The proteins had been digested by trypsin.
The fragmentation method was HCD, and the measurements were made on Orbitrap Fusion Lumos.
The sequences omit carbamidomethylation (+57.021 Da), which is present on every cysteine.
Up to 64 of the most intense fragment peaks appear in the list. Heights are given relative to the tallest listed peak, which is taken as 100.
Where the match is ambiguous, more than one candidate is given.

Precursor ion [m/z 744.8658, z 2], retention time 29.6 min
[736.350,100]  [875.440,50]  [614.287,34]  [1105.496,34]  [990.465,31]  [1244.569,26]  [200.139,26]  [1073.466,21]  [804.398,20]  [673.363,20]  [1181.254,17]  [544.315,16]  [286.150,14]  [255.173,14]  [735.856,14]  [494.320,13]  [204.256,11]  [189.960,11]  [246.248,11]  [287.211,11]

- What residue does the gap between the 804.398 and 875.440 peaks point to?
  The spacing of 71.042 matches alanine (A), whose residue mass is 71.037.

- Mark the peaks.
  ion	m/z
y4	544.32
y5 +E	673.36
y6 +M	804.40
y7 +A	875.44
y8 +D	990.47
y9 +D	1105.50
b5	614.29
b9	1073.47
y2-NH3	286.15
y10-NH3	1244.57
a2	200.14
precursor-H2O 2+	735.86
precursor-NH3 2+	736.35

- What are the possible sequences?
  NIRDDAMEQIQR
Certainty: 0.99
Runners-up: n/a

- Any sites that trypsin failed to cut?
  Total missed: 1 (after R3).

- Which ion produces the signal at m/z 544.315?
  The peak at m/z 544.315 comes from y4, that is, the last 4 residues (QIQR), charge 1+.

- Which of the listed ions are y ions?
  y4, y5, y6, y7, y8 and y9.